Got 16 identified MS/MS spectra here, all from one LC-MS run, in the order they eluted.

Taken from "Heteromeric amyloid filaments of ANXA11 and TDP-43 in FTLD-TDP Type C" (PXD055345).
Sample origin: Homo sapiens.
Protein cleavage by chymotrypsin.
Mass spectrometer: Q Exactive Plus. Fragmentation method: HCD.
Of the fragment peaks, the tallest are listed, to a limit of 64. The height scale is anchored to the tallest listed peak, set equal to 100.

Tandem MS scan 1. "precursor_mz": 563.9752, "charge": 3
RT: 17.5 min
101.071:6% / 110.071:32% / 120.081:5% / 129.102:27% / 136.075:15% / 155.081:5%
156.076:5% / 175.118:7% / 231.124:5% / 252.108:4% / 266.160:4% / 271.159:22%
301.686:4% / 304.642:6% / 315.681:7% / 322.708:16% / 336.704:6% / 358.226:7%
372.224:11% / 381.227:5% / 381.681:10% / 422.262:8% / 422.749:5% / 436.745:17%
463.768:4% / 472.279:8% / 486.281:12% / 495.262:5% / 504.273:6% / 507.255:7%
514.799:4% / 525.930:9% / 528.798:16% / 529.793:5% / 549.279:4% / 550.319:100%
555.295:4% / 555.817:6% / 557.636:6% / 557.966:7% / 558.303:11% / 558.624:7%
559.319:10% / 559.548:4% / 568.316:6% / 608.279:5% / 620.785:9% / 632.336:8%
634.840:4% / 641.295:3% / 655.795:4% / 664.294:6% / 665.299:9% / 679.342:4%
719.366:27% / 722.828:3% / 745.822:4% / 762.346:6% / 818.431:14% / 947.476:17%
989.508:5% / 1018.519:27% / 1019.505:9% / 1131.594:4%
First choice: RHKHIAEVSQEVTR
Conf.: 99%
Formula: C71H120N26O22; Protein match: Syntaxin-binding protein 1 (STXBP1, P61764); Position in protein: 292-305; Taxon: Homo sapiens; Peptide ends: one end was not made by the enzyme
Fragment ions:
immonium Q 101.071
immonium H 110.071
y1 175.118
b4-H2O++ 271.159
b5++ 336.704
b6++ 372.224
b3 422.262
b7++ 436.745
b8++ 486.281
y4 504.273
b9++ 529.793
prec-H2O+++ 557.966
prec-NH3+++ 558.303
b4 559.319
y5 632.336
y11++ 634.840
y6 719.366
y7 818.431
y8 947.476
y9 1018.519
y10 1131.594

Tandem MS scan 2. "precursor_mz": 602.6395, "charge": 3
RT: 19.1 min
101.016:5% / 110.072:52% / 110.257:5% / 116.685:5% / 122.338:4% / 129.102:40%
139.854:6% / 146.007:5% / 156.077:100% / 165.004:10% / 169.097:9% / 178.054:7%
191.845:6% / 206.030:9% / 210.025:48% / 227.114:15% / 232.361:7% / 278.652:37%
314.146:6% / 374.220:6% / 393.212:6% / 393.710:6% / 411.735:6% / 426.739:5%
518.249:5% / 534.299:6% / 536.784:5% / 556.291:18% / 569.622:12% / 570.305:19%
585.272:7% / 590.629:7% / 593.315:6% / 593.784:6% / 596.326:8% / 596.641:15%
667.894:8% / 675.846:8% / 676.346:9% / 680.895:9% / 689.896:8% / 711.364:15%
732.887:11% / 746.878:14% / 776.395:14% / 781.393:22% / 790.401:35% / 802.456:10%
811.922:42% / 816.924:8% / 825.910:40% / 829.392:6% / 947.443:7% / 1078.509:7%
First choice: RRQDVPGPASSGAAAASAH
Conf.: 90%
Formula: C73H120N28O26; Protein match: Uveal autoantigen with coiled-coil domains and ankyrin repeats (UACA, Q9BZF9); Position in protein: 9-27; Taxon: Homo sapiens; Peptide ends: one end was not made by the enzyme
Fragment ions:
immonium H 110.072
y1 156.077
int(PA) 169.097
y2 227.114
b4++ 278.652
y3 314.146
b4 556.291
prec-H2O+++ 596.641
b14++ 675.846
b14++ iso1 676.346
b15++ 711.364
b16++ 746.878
b17-H2O++ 781.393
b17++ 790.401
b18-H2O++ 816.924
b18++ 825.910
y10 829.392

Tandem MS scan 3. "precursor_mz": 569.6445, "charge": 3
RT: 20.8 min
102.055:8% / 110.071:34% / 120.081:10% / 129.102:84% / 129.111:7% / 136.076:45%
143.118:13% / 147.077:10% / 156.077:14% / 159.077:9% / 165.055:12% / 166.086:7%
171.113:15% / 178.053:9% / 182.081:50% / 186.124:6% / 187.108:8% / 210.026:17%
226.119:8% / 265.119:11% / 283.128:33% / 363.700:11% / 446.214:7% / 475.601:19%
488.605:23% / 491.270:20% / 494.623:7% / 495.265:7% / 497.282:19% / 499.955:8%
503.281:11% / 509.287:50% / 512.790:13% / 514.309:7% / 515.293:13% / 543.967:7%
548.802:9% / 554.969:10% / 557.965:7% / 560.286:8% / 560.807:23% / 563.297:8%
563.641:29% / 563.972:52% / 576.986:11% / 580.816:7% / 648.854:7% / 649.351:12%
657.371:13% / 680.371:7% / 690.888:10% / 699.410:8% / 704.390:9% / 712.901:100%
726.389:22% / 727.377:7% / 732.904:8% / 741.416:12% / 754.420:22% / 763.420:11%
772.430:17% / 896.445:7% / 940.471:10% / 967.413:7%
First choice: TRKQPDVDRVTKTY
Conf.: 99%
Formula: C73H123N23O24; Protein match: Microtubule-actin cross-linking factor 1, isoforms 6/7 (MACF1, O94854); Position in protein: 3058-3071; Taxon: Homo sapiens; Peptide ends: one end was not made by the enzyme
Fragment ions:
immonium Y 136.076
y1 182.081
int(QP) 226.119
y2-H2O 265.119
y2 283.128
b6++ 363.700
y8++ 491.270
b4-NH3 497.282
b4 514.309
prec-H2O+++ 563.641
prec-NH3+++ 563.972
b11++ 648.854
b12-NH3++ 704.390
b12++ 712.901
b6 726.389
b13-H2O++ 754.420
b13++ 763.420

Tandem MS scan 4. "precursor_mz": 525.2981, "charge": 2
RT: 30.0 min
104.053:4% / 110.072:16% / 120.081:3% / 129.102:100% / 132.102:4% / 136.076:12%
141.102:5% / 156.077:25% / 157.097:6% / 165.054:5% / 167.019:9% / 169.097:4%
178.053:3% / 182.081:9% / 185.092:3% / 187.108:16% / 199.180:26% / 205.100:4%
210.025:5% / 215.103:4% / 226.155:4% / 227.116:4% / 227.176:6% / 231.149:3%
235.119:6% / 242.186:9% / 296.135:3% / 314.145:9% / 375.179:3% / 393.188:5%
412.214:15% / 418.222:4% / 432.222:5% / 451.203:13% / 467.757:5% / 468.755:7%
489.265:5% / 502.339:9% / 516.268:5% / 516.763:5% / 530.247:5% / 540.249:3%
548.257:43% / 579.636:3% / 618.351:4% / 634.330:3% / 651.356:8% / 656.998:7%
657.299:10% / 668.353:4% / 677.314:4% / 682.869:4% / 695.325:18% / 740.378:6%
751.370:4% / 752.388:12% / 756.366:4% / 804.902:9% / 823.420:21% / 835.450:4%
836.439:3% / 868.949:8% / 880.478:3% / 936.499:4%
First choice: ILKFPHSAH
Conf.: 99%
Formula: C50H76N14O11; Protein match: Large ribosomal subunit protein eL14 (RPL14, P50914); Position in protein: 61-69; Taxon: Homo sapiens; Peptide ends: one end was not made by the enzyme
Fragment ions:
immonium H 110.072
immonium F 120.081
y1 156.077
a2 199.180
y2 227.116
b2 227.176
y3-H2O 296.135
y3 314.145
int(PHSA) 393.188
y7++ 412.214
y4 451.203
y8++ 468.755
b4 502.339
y5-H2O 530.247
y5 548.257
y6-H2O 677.314
y6 695.325
y7 823.420
y8 936.499

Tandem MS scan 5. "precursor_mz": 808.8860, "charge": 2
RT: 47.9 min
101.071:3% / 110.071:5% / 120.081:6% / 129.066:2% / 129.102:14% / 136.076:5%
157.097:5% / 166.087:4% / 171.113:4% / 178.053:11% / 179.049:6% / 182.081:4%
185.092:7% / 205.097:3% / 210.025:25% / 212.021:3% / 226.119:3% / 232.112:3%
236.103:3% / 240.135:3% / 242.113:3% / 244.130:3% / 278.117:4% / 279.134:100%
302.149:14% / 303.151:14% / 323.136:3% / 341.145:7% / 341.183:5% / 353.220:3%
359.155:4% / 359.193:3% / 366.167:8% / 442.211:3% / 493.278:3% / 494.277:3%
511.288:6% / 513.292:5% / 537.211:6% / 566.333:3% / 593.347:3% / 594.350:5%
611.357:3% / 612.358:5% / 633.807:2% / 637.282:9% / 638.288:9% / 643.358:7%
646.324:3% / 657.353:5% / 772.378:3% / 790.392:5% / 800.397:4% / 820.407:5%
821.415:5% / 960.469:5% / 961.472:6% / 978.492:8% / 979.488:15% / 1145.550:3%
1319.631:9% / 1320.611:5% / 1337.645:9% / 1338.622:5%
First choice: KASEQIYGTPSSSPY at M+2
Conf.: 90%
Formula: C71H107N17O26; Protein match: Dynactin subunit 1 (DCTN1, Q14203); Position in protein: 872-886; Taxon: Homo sapiens
Fragment ions:
immonium Q 101.071
immonium Y 136.076
y1 182.081
y2 279.134
int(PSSS) 359.155
y3 366.167
y6 637.282
y6 iso1 638.288
b6 657.353
b7 820.407
b7 iso1 821.415
b9-H2O 960.469
b9-NH3 961.472
b9 978.492
b9 iso1 979.488
b11-NH3 1145.550
b13-NH3 1319.631

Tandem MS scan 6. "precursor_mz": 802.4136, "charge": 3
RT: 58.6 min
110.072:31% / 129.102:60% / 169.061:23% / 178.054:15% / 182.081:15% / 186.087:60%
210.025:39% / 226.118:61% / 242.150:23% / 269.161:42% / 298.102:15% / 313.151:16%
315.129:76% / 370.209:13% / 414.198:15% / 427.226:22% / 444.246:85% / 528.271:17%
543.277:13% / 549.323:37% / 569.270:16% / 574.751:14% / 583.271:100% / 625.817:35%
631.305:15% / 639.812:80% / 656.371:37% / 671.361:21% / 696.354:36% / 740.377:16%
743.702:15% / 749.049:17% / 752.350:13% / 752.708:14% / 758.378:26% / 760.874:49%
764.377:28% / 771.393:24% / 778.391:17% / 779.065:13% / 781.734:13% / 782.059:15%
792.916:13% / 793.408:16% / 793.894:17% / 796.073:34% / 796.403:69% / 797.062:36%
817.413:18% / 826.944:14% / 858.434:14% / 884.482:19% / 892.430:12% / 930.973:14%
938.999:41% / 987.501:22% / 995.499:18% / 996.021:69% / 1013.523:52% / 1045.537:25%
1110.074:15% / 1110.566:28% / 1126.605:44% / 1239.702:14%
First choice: ANEVNSHREQIIELDKTGTHL at M+1
Conf.: 99%
Formula: C101H166N32O36; Protein match: Dystonin (DST, Q03001); Position in protein: 6642-6662; Taxon: Homo sapiens
Fragment ions:
immonium H 110.072
b2-NH3 169.061
b2 186.087
int(QI) 242.150
y2 269.161
b3-NH3 298.102
b3 315.129
y3 370.209
b4 414.198
y4 427.226
y5 528.271
b10-NH3++ 574.751
b10++ 583.271
b11-NH3++ 631.305
b11++ 639.812
y6 656.371
b12++ 696.354
y13-NH3++ 740.377
b13++ 760.874
y7 771.393
prec-H2O+++ 796.073
prec-NH3+++ 796.403
b14++ 817.413
y14++ 826.944
y8 884.482
y16++ 938.999
y17-NH3++ 987.501
y17++ 996.021
y9 1013.523
y19++ 1110.074
y10 1126.605
y11 1239.702

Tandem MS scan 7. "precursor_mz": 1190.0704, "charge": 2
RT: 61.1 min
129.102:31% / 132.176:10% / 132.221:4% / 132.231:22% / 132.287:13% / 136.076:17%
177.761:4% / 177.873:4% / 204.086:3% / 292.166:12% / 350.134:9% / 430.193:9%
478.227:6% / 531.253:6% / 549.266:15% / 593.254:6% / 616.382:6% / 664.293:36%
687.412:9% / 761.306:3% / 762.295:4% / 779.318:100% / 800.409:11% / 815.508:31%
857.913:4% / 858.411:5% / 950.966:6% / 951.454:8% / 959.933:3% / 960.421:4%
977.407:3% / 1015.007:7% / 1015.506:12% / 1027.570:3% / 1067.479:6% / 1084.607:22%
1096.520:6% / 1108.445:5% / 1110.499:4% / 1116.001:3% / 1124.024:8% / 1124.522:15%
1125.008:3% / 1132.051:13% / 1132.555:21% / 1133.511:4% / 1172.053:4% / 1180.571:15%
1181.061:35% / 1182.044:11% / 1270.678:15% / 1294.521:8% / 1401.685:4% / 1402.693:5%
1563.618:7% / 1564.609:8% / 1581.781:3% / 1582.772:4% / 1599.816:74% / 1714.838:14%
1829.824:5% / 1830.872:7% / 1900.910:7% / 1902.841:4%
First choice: DAYKADDPTMGEGPDKARSQLL at M+1
Conf.: 99%
Formula: C100H160N28O37S; Protein match: Syntaxin-binding protein 1 (STXBP1, P61764); Position in protein: 210-231; Taxon: Homo sapiens
Fragment ions:
immonium Y 136.076
int(YK) 292.166
b3 350.134
int(KADD) 430.193
b4 478.227
b5-H2O 531.253
b5 549.266
y5 616.382
b6 664.293
y6 687.412
b7-H2O 761.306
b7-NH3 762.295
b7 779.318
y15++ 800.409
y7 815.508
y16++ 857.913
y16++ iso1 858.411
y18++ 950.966
b18++ 959.933
b9 977.407
y19++ 1015.007
y19++ iso1 1015.506
y9 1027.570
b20++ 1067.479
y10 1084.607
y20++ 1096.520
b10 1108.445
b21++ 1124.024
b21++ iso1 1124.522
y21++ 1132.051
y21++ iso1 1132.555
prec-H2O++ 1180.571
prec-NH3++ 1181.061
y12 1270.678
b12 1294.521
b15 1563.618
b15 iso1 1564.609
y15-H2O 1581.781
y15-NH3 1582.772
y15 1599.816
y16 1714.838
y18 1900.910

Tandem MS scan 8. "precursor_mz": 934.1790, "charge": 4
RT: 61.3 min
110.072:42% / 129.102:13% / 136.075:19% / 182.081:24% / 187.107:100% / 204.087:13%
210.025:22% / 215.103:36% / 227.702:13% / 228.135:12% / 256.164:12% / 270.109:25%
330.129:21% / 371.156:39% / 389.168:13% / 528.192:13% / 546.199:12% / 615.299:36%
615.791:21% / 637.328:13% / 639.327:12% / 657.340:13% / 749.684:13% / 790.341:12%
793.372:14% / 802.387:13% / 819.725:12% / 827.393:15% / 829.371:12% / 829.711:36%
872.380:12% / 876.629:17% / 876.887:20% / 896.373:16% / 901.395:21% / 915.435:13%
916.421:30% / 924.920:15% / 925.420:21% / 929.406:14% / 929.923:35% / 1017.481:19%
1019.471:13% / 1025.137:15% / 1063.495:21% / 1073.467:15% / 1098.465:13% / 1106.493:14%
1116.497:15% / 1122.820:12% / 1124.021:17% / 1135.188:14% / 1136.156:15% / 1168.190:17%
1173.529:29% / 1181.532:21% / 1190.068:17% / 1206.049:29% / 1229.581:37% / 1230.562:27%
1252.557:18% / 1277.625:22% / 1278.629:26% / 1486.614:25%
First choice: DVDSENPQRGSSVDAPPRPC[Carbamidomethyl]HTTPDSQFGTEHVL at M+1
Conf.: 90%
Formula: C155H238N48O58S; Protein match: Extended synaptotagmin-1 (ESYT1, Q9BSJ8); Position in protein: 616-649; Taxon: Homo sapiens
Fragment ions:
immonium H 110.072
a2 187.107
b2 215.103
b3 330.129
b5-H2O 528.192
b5 546.199
y11++ 615.299
y6-H2O 637.328
y20+++ 749.684
y7 802.387
prec-H2O++++ 929.406
y9 1017.481
y28+++ 1025.137
b10 1098.465
y20++ 1124.021
y31+++ 1135.188
b32+++ 1168.190
y32+++ 1173.529
y21++ 1181.532
y11 1229.581
b23++ 1252.557
b14 1486.614

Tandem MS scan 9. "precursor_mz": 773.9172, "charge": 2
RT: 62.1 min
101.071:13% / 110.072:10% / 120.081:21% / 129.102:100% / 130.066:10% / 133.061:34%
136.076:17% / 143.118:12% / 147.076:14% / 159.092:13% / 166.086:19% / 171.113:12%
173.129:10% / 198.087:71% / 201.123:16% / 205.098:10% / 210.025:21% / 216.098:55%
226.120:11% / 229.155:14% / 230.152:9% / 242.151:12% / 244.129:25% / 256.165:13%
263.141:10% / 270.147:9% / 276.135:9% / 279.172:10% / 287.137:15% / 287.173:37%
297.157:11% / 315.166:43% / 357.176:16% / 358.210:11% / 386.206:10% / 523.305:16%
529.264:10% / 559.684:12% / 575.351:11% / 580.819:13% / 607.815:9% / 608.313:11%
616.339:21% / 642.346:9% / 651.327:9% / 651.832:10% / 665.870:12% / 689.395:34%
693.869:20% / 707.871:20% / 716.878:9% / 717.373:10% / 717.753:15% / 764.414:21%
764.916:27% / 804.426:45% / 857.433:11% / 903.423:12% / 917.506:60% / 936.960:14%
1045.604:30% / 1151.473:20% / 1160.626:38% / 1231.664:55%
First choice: GSAVADKLDNSRSIL at M+1
Conf.: 99%
Formula: C64H112N20O24; Protein match: CTD nuclear envelope phosphatase 1 (CTDNEP1, O95476); Position in protein: 138-152; Taxon: Homo sapiens
Fragment ions:
int(AV-CO) 143.118
int(AV) 171.113
int(SI-CO) 173.129
b3-H2O 198.087
int(SI) 201.123
b3 216.098
int(AVA) 242.151
int(DK) 244.129
a4 287.173
b4-H2O 297.157
b4 315.166
int(AVAD) 357.176
a5 358.210
b5 386.206
y9++ 523.305
y5 575.351
y10++ 580.819
b12++ 607.815
b12++ iso1 608.313
y11++ 616.339
b13++ 651.327
b13++ iso1 651.832
y12++ 665.870
y6 689.395
b14++ 707.871
prec-H2O++ 764.414
prec-NH3++ 764.916
y7 804.426
b9 857.433
y8 917.506
y9 1045.604
y10 1160.626
y11 1231.664

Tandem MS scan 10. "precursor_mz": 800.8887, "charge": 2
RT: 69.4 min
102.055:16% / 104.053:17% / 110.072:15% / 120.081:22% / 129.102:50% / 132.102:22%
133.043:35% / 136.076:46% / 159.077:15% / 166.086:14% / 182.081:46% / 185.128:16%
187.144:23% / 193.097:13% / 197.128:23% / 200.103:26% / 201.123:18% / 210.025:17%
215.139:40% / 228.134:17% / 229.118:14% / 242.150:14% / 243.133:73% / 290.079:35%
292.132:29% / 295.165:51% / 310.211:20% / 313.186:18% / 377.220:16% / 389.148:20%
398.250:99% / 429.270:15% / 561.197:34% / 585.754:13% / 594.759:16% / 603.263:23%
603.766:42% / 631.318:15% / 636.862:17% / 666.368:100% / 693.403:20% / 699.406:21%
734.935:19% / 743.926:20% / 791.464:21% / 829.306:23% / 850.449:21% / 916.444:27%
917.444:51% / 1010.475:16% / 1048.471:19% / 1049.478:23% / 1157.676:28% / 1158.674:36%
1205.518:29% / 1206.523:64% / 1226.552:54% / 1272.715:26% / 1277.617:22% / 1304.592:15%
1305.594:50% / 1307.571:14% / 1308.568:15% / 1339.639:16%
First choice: RIQPGNPSC[Carbamidomethyl]TDLEL at M+1
Conf.: 90%
Formula: C66H110N20O24S; Protein match: AP-1 complex subunit beta-1 (AP1B1, Q10567); Position in protein: 913-926; Taxon: Homo sapiens
Fragment ions:
immonium E 102.055
y1 132.102
immonium C(cam) 133.043
y2-H2O 243.133
b3 398.250
int(PSC[Carbamidomethyl]TD) 561.197
b6 666.368
b8 850.449
b9 1010.475
y9 1048.471
y9 iso1 1049.478
b11 1226.552
b12 1339.639

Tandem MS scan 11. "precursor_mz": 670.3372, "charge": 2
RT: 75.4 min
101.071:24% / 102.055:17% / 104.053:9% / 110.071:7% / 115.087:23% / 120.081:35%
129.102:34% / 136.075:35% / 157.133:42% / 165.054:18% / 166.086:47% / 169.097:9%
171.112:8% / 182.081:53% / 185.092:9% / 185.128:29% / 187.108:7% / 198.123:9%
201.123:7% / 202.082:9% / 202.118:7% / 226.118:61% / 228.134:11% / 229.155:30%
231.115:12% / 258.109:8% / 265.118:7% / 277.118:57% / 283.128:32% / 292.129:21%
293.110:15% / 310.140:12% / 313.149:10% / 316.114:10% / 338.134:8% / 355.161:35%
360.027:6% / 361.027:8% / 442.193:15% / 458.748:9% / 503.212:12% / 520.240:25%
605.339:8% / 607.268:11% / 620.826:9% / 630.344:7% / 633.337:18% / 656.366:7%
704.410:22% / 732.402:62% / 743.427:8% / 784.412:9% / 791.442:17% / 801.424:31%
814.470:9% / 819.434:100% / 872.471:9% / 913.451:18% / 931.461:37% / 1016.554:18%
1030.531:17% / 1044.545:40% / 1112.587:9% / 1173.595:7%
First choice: TFREVVSPQEF at M+1
Conf.: 99%
Formula: C61H91N15O19; Protein match: Neural cell adhesion molecule 2 (NCAM2, O15394); Position in protein: 116-126; Taxon: Homo sapiens
Fragment ions:
immonium Q 101.071
immonium E 102.055
immonium F 120.081
y1 166.086
b2-H2O 231.115
y2-H2O 277.118
int(SPQ) 313.149
int(PQE) 355.161
int(SPQE) 442.193
b8++ 458.748
y4-NH3 503.212
y4 520.240
a5 605.339
y5 607.268
b5 633.337
a6 704.410
b6 732.402
a7 791.442
b7-H2O 801.424
b7 819.434
a9 1016.554
b9 1044.545
b10 1173.595

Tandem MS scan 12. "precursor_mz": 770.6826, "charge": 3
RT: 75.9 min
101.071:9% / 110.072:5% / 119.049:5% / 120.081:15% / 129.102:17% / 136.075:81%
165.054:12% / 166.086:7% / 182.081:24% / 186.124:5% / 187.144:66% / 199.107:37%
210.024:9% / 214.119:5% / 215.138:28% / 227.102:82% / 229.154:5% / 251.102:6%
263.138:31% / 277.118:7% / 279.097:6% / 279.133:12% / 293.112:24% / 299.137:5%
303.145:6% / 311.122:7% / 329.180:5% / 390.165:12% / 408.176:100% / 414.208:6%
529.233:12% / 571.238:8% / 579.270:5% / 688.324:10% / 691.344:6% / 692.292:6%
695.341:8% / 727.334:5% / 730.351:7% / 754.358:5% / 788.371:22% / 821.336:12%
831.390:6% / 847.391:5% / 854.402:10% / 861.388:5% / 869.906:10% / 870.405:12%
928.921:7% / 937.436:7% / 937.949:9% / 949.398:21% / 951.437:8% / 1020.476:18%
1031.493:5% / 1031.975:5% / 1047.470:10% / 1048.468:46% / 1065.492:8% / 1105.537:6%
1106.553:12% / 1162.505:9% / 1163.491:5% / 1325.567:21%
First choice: ARADDYEQVKNVADYYPEY at M+1
Conf.: 99%
Formula: C103H145N25O36; Protein match: V-type proton ATPase subunit d 1 (ATP6V0D1, P61421); Position in protein: 256-274; Taxon: Homo sapiens
Fragment ions:
immonium Q 101.071
immonium Y 136.075
y1 182.081
int(NV-CO) 186.124
int(PE-CO) 199.107
int(NV) 214.119
int(PE) 227.102
int(DY-CO) 251.102
int(DY) 279.097
y2-H2O 293.112
y2 311.122
y3-H2O 390.165
y3 408.176
b4 414.208
b5 529.233
y4 571.238
b6 692.292
b12++ 695.341
b14++ 788.371
b7 821.336
b15-NH3++ 861.388
b15++ 869.906
b15++ iso1 870.405
b8 949.398
b16++ 951.437
a9 1020.476
b9 1048.468

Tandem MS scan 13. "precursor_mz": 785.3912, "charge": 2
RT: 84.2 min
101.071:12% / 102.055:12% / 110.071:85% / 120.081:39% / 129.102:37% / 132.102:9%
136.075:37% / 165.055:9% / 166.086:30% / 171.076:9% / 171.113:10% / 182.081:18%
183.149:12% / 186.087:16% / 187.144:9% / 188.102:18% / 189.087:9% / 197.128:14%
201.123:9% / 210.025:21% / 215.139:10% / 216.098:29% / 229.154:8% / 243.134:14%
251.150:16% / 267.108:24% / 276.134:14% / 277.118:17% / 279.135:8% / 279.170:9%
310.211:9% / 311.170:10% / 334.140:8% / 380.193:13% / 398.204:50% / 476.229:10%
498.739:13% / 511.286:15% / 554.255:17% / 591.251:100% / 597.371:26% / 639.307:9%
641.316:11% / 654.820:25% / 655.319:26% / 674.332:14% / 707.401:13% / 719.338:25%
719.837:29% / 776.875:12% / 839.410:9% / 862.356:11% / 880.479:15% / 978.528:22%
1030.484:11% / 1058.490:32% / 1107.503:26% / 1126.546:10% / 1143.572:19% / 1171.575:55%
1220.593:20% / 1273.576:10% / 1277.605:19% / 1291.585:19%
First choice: DRGFDPSSPVLHEL at M+1
Conf.: 99%
Formula: C69H105N19O23; Protein match: Syntaxin-binding protein 1 (STXBP1, P61764); Position in protein: 234-247; Taxon: Homo sapiens
Fragment ions:
immonium E 102.055
immonium H 110.071
immonium F 120.081
y1 132.102
int(PV) 197.128
y2-H2O 243.134
int(LH) 251.150
int(HE) 267.108
int(PVL) 310.211
y3-H2O 380.193
y3 398.204
b4 476.229
y4 511.286
b5 591.251
b12++ 654.820
b12++ iso1 655.319
y6 707.401
b13++ 719.338
b13++ iso1 719.837
b8 862.356
y9 978.528
b10 1058.490
a11 1143.572
b11 1171.575

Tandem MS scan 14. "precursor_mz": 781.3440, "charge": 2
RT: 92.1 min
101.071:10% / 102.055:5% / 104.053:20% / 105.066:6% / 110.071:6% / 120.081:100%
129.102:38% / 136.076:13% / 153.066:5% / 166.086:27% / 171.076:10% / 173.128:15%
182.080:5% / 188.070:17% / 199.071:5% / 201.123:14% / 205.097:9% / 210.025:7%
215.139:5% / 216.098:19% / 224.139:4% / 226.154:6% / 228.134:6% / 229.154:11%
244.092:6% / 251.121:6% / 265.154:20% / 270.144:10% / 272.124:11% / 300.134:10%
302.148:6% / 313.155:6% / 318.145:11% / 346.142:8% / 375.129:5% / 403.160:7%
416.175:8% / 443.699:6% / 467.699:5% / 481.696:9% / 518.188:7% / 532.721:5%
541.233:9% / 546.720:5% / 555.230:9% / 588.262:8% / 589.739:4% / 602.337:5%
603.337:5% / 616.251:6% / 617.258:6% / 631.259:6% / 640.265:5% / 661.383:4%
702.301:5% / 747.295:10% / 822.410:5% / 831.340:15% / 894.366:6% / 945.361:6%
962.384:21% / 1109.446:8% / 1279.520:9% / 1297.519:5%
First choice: SQKN[Deamidated]ENEMFSTVF
Conf.: 90%
Could also be: SQKNEN[Deamidated]EMFSTVF (prob. 5%)
The doubt is over which residue is modified.
Formula: C67H100N16O25S; Protein match: V-type proton ATPase 116 kDa subunit a 1 (ATP6V0A1, Q93050); Position in protein: 432-444; Taxon: Homo sapiens
Fragment ions for the leading candidate:
immonium Q 101.071
immonium E 102.055
immonium M 104.053
immonium F 120.081
y1 166.086
int(TV-CO) 173.128
b2-NH3 199.071
int(TV) 201.123
b2 216.098
int(EN) 244.092
y2 265.154
int(NEM) 375.129
b7++ 416.175
b8++ 481.696
b9-NH3++ 546.720
b9++ 555.230
b5 588.262
b10-H2O++ 589.739
b11-H2O++ 640.265
b6 702.301
b7 831.340
b8-NH3 945.361
b8 962.384
b9 1109.446
b11-H2O 1279.520
b11 1297.519

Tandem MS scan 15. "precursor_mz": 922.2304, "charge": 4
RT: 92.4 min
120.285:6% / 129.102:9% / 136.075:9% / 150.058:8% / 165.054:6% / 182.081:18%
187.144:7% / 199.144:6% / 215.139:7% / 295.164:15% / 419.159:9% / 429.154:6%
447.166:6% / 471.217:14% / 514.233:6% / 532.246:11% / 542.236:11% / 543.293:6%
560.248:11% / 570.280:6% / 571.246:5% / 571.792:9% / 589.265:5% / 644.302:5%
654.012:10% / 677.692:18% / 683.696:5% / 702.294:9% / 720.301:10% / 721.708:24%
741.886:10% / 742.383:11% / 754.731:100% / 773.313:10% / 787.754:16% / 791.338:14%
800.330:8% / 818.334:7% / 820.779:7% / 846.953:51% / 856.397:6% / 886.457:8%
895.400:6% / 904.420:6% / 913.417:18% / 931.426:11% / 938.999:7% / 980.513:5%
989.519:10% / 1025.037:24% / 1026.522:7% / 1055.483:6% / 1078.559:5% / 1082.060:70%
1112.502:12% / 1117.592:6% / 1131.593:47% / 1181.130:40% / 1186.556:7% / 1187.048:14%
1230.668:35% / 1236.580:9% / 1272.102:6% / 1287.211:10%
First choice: KEGQGTSVVAQGPSRPLPSTANVVVIGGGSLGC[Carbamidomethyl]QTLY at M+1
Conf.: 90%
Formula: C158H262N46O53S; Protein match: Sarcosine dehydrogenase, mitochondrial (SARDH, Q9UL12); Position in protein: 47-83; Taxon: Homo sapiens
Fragment ions:
immonium Y 136.075
y1 182.081
int(TL-CO) 187.144
int(VV) 199.144
int(TL) 215.139
y2 295.164
int(GC[Carbamidomethyl]QT) 447.166
int(PSTAN) 471.217
b12++ 571.792
b21+++ 683.696
b22+++ 721.708
b15++ 741.886
b15++ iso1 742.383
b23+++ 754.731
b24+++ 787.754
b25+++ 820.779
b17++ 846.953
b9 886.457
b19++ 938.999
b20-H2O++ 980.513
b20++ 989.519
b21++ 1025.037
y10 1055.483
b22++ 1082.060
y11 1112.502
b23++ 1131.593
b24++ 1181.130
b25++ 1230.668
b26++ 1287.211

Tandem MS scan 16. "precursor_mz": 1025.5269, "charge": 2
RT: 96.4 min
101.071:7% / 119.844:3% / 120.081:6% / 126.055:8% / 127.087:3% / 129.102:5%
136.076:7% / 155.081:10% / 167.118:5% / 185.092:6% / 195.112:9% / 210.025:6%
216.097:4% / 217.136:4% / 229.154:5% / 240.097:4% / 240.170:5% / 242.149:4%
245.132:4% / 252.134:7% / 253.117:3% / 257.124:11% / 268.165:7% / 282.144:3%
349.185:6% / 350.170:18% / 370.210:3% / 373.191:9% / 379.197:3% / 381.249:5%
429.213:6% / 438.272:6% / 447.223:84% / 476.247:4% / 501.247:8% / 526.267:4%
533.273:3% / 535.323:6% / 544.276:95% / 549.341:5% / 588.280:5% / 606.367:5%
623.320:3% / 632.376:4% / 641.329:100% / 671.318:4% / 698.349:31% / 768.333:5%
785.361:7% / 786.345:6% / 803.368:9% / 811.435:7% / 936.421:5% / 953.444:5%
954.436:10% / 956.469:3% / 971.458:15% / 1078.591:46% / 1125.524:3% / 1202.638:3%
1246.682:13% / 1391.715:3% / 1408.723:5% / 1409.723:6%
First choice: MLQQSTNPAPGILGPPPPSF at M+1
Conf.: 99%
Formula: C93H145N23O27S; Protein match: Matrin-3 (MATR3, P43243); Position in protein: 344-363; Taxon: Homo sapiens
Fragment ions:
immonium Q 101.071
immonium F 120.081
int(PG-CO) 127.087
int(PG) 155.081
int(PP-CO) 167.118
int(PS) 185.092
int(PP) 195.112
int(QS) 216.097
a2 217.136
int(LQ) 242.149
b2 245.132
int(GPP) 252.134
y2 253.117
int(QQ) 257.124
int(PGI) 268.165
int(PPS) 282.144
int(GPPP) 349.185
y3 350.170
int(LQQ) 370.210
b3 373.191
int(PPPS) 379.197
int(PGIL) 381.249
y4-H2O 429.213
int(PGILG) 438.272
y4 447.223
int(PPPPS) 476.247
b4 501.247
y5-H2O 526.267
int(PGILGP) 535.323
y5 544.276
int(PAPGIL) 549.341
b5 588.280
y6-H2O 623.320
y6 641.329
b6-H2O 671.318
y7 698.349
b7-H2O 785.361
b7-NH3 786.345
b7 803.368
y8 811.435
b9-H2O 953.444
b9-NH3 954.436
b9 971.458
y11 1078.591
b11 1125.524
y13 1246.682
b14 1408.723
b14 iso1 1409.723